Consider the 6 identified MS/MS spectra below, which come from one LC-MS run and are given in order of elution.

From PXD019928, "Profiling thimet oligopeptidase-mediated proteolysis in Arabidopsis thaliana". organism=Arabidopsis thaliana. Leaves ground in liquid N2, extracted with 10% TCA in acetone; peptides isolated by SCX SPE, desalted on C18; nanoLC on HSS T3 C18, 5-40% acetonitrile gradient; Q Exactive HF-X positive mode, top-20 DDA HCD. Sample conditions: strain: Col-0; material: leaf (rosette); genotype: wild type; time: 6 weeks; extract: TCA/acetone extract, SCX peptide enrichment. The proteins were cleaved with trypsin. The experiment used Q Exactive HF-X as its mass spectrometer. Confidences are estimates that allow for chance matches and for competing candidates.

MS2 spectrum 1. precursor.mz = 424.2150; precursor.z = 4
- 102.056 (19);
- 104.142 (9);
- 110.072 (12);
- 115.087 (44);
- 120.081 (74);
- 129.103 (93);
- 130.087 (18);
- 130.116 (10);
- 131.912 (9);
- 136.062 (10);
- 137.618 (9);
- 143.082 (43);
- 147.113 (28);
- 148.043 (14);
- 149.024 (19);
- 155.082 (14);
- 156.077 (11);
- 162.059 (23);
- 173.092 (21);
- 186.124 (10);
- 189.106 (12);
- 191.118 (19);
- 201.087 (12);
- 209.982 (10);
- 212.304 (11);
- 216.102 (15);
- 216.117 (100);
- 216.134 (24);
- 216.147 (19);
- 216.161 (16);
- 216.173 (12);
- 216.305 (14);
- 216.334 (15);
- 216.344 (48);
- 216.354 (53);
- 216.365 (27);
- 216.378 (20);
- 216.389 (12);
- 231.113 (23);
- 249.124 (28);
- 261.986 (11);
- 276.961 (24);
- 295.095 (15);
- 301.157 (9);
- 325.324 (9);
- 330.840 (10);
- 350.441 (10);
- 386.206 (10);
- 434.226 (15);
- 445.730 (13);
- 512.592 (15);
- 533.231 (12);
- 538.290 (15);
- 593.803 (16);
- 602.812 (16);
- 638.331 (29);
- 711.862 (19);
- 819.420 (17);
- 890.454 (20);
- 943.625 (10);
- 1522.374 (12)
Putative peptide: AAEFAEGKAGEAKDATK (0.99)
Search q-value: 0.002
Order not shown by the fragments: G7-K8, G10-K13, D14-T16
Labelled peaks: Imm-E = 102.06 | a2 = 115.09 | Imm-F = 120.08 | y1-H2O = 129.10 | y1-NH3 = 130.09 | b2 = 143.08 | y1 = 147.11 | internal AEGK = 386.21 | y4 = 434.23 | y9²⁺ = 445.73 | y11²⁺ = 538.29 | y12-H2O²⁺ = 593.80 | y12²⁺ = 602.81 | y13²⁺ = 638.33 | y14²⁺ = 711.86 | y8 = 819.42 | y9 = 890.45

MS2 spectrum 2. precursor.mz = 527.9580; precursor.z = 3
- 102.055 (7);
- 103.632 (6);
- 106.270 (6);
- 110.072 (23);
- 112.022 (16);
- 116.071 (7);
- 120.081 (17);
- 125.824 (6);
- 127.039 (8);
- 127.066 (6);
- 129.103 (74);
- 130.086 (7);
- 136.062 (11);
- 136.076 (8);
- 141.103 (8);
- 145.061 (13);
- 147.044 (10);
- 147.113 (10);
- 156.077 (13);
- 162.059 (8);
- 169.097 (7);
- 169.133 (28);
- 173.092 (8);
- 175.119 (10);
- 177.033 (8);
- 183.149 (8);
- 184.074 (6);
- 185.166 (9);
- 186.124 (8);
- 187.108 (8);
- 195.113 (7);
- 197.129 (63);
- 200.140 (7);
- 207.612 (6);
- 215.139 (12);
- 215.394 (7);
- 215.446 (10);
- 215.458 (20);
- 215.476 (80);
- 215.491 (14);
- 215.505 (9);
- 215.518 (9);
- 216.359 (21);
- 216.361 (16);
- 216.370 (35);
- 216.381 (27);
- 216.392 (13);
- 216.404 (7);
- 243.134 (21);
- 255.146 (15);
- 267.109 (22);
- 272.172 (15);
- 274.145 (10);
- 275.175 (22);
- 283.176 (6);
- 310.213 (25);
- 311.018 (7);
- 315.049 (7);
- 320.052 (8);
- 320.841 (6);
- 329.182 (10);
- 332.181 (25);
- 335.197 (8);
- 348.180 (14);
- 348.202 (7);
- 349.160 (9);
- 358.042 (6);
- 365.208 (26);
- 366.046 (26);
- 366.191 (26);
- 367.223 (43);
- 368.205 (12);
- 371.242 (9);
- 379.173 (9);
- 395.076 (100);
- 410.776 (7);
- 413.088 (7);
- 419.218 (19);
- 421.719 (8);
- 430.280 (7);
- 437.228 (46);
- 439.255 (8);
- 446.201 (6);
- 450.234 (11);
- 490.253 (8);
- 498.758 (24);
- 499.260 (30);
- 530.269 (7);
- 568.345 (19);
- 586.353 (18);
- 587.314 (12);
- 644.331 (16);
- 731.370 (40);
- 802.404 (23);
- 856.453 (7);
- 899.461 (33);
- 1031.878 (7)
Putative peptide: AKTALTPPASGSEVPR (0.99)
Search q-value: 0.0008
Order not shown by the fragments: A1-K2, T3-T6, S12-E13
Labelled peaks: Imm-E = 102.06 | y1 = 175.12 | y3²⁺ = 186.12 | b2 = 200.14 | y2-NH3 = 255.15 | y2 = 272.17 | b3-H2O = 283.18 | y7²⁺ = 366.19 | y3 = 371.24 | y9²⁺ = 450.23 | y10-NH3²⁺ = 490.25 | y10²⁺ = 498.76 | b6-H2O = 568.35 | b6 = 586.35 | y5 = 587.31 | y6 = 644.33 | y7 = 731.37 | y8 = 802.40 | y9 = 899.46

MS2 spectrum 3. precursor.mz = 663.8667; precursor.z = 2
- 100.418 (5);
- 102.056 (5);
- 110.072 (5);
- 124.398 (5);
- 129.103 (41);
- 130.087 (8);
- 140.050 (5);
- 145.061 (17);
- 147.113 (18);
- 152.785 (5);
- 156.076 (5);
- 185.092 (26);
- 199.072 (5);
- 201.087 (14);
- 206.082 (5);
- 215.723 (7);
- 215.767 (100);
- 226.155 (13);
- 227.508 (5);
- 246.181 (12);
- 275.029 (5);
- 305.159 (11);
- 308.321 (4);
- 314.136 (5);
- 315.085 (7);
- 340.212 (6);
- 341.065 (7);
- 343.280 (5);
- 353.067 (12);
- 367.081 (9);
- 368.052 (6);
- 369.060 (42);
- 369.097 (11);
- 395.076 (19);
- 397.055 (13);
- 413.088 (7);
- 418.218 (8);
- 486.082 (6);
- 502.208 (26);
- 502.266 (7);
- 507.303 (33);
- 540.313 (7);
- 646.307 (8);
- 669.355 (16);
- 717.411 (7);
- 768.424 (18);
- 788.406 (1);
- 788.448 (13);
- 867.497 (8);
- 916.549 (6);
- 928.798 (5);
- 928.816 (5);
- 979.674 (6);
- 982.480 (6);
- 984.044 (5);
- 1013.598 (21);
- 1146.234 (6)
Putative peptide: [+42.0106]-AAEPKAATAEVVK (0.99)
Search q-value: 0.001
From protein: Protein DELETION OF SUV3 SUPPRESSOR 1(I) (DSS1(I), Q9XIR8)
Order not shown by the fragments: A1-A2, A7-E10
Labelled peaks: Imm-E = 102.06 | y1-H2O = 129.10 | y1-NH3 = 130.09 | y1 = 147.11 | b2 = 185.09 | y2 = 246.18 | b3 = 314.14 | b9-H2O²⁺ = 418.22 | y10²⁺ = 507.30 | internal PKAATA = 540.31 | y7 = 717.41 | y8 = 788.45 | y9 = 916.55 | b10 = 982.48 | y10 = 1013.60

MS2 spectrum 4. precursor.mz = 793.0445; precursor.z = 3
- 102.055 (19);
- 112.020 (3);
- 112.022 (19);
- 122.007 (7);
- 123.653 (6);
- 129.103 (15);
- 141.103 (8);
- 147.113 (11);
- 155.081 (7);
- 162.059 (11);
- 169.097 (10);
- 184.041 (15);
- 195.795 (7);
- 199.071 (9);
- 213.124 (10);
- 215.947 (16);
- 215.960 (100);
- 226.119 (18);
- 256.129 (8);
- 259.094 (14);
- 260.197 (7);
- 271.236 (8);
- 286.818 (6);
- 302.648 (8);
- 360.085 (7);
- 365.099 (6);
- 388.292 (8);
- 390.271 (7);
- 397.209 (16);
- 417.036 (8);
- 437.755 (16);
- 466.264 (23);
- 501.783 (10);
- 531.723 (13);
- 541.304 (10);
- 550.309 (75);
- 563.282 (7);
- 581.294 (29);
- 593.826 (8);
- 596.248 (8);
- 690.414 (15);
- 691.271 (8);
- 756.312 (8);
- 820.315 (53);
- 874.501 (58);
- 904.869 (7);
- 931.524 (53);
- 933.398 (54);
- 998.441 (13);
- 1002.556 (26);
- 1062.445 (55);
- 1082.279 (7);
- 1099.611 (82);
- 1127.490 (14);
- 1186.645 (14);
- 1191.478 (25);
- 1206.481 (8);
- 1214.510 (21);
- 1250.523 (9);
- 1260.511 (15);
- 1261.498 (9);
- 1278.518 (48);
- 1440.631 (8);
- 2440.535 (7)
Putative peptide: [+42.0106]-M[+15.9949]DRTEEIEESPAGPSSGSAKLK (0.99)
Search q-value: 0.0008
Order not shown by the fragments: M1-E5, P14-S15, S16-A19
Labelled peaks: Imm-E = 102.06 | y1-H2O = 129.10 | internal PA-CO = 141.10 | y1 = 147.11 | internal GP = 155.08 | a1 = 162.06 | internal PA = 169.10 | internal PAG = 226.12 | internal SPA = 256.13 | internal EE = 259.09 | y2 = 260.20 | y3 = 388.29 | y9²⁺ = 437.76 | y10²⁺ = 466.26 | y11²⁺ = 501.78 | b8²⁺ = 531.72 | y12-H2O²⁺ = 541.30 | y12²⁺ = 550.31 | y13²⁺ = 593.83 | b9²⁺ = 596.25 | y7 = 690.41 | b5 = 691.27 | b6-CH4SO = 756.31 | b6 = 820.32 | y9 = 874.50 | y10 = 931.52 | b7 = 933.40 | b8-CH4SO = 998.44 | y11 = 1002.56 | b8 = 1062.45 | y12 = 1099.61 | b9-CH4SO = 1127.49 | y13 = 1186.65 | b9 = 1191.48 | b10-CH4SO = 1214.51 | a10 = 1250.52 | b10-H2O = 1260.51 | b10-NH3 = 1261.50 | b10 = 1278.52

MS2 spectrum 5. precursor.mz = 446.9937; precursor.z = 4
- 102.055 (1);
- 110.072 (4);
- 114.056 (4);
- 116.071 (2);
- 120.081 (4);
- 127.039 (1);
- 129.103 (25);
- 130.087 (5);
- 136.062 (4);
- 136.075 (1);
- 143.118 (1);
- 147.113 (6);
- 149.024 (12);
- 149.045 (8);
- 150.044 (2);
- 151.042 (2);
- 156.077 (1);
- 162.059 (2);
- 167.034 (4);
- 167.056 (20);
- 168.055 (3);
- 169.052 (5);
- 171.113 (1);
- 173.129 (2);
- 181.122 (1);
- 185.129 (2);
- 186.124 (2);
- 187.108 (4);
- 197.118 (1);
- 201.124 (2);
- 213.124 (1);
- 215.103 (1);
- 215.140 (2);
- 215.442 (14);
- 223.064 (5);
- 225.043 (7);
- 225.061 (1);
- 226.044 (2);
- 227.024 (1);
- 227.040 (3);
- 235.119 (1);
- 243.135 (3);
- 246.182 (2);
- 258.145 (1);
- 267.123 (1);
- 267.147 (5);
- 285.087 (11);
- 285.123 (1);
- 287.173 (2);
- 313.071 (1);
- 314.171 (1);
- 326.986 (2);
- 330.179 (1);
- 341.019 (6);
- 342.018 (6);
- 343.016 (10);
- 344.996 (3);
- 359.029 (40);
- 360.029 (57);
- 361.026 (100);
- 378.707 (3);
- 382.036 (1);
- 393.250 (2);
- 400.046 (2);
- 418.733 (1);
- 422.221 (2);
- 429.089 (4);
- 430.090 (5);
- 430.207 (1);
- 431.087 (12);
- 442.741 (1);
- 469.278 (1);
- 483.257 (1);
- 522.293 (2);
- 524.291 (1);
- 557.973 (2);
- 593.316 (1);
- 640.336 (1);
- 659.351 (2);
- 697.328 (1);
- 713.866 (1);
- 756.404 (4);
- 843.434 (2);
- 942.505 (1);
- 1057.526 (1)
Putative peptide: [+42.0106]-ATGKTVKDVSPHEFVK (0.90)
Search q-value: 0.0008
From protein: Small ribosomal subunit protein eS19x (RPS19C, Q9FNP8)
Order not shown by the fragments: G3-V6
Labelled peaks: Imm-E = 102.06 | Imm-H = 110.07 | b1 = 114.06 | Imm-F = 120.08 | y1-H2O = 129.10 | y1-NH3 = 130.09 | y1 = 147.11 | a2 = 187.11 | b2 = 215.10 | y2 = 246.18 | y5²⁺ = 330.18 | y6²⁺ = 378.71 | y3 = 393.25 | y15⁴⁺ = 418.73 | y7²⁺ = 422.22 | precursor-NH3⁴⁺ = 442.74 | b5-H2O = 483.26 | y4 = 522.29 | y14³⁺ = 524.29 | y15³⁺ = 557.97 | y10²⁺ = 593.32 | y5 = 659.35 | y6 = 756.40 | y7 = 843.43 | y8 = 942.51 | y9 = 1057.53

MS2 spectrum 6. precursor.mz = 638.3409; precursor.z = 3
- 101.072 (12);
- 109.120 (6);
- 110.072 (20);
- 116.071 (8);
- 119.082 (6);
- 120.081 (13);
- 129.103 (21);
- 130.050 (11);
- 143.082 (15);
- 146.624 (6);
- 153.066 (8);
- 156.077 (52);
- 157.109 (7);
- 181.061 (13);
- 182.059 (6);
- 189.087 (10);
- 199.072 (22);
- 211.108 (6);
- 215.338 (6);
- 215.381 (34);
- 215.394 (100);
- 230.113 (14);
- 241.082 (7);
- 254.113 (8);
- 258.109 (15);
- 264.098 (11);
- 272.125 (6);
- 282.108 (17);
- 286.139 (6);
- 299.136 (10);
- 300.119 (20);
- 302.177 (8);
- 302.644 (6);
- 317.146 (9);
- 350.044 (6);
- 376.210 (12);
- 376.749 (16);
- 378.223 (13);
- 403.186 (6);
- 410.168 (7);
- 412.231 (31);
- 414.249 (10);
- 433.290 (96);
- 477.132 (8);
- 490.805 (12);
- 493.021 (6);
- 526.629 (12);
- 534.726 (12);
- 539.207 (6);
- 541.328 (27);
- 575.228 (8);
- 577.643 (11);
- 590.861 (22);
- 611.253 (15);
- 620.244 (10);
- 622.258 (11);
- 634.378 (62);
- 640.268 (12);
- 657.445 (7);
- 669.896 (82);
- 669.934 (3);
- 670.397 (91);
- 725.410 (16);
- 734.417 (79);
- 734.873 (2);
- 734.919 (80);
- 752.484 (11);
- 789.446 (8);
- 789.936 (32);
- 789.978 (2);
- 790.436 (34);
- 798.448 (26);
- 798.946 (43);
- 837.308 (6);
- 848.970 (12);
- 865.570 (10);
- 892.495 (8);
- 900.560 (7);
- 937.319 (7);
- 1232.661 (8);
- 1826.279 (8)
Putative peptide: [+42.0106]-SSTQEASVTDLPVKRPR (0.99)
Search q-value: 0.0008
Order not shown by the fragments: P12-R17
Labelled peaks: Imm-Q = 101.07 | b1 = 130.05 | y1-H2O = 157.11 | a2 = 189.09 | b2-H2O = 199.07 | internal STQ-H2O = 299.14 | b3-H2O = 300.12 | internal STQ = 317.15 | y6²⁺ = 376.75 | internal SVTD = 403.19 | y7²⁺ = 433.29 | y8²⁺ = 490.81 | y9²⁺ = 541.33 | b5 = 575.23 | y10²⁺ = 590.86 | y11²⁺ = 634.38 | y12²⁺ = 669.90 | y12²⁺ isotope = 670.40 | y13-H2O²⁺ = 725.41 | y13²⁺ = 734.42 | y13²⁺ isotope = 734.92 | y6 = 752.48 | y14-H2O²⁺ = 789.45 | y14-NH3²⁺ = 789.94 | y14-NH3²⁺ isotope = 790.44 | y14²⁺ = 798.45 | y14²⁺ isotope = 798.95 | y15²⁺ = 848.97 | y7 = 865.57 | y16²⁺ = 892.50